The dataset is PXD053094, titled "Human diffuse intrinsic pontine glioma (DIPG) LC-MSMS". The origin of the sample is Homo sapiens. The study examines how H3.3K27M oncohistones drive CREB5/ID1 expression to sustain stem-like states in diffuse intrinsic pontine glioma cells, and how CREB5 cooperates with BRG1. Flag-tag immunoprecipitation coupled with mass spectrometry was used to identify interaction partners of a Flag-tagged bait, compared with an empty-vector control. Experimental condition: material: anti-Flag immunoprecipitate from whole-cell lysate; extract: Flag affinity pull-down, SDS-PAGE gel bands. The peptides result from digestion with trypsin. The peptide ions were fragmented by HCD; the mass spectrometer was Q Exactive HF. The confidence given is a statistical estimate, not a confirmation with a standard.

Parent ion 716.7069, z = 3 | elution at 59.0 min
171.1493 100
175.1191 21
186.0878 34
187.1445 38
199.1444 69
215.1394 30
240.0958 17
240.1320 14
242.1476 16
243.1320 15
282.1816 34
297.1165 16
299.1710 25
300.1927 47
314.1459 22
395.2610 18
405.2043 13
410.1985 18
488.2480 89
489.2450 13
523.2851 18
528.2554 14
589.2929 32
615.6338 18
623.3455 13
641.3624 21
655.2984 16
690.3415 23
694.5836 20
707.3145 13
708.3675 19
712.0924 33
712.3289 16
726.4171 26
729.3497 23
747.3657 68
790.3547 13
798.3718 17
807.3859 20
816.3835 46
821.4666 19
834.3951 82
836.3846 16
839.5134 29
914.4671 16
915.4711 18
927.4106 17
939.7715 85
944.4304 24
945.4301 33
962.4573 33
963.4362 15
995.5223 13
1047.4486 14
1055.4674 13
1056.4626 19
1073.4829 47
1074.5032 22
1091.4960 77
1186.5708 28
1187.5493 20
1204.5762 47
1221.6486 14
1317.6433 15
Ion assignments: 171.1493 (a2), 199.1444 (b2), 282.1816 (b3-H2O), 299.1710 (internal LQG), 300.1927 (b3), 314.1459 (internal QGQ), 395.2610 (b4-H2O), 405.2043 (y5), 488.2480 (y6-H2O), 655.2984 (y13++), 726.4171 (b7), 839.5134 (b8)
Assignment: VVTLQGQIIEQSGTM(+57.02)TGGGSK
Estimated probability: 25%
Alternatives: VVTLQGQIIE(+57.02)QSGTMTGGGSK (15%)
Observed mass: 2147.099 Da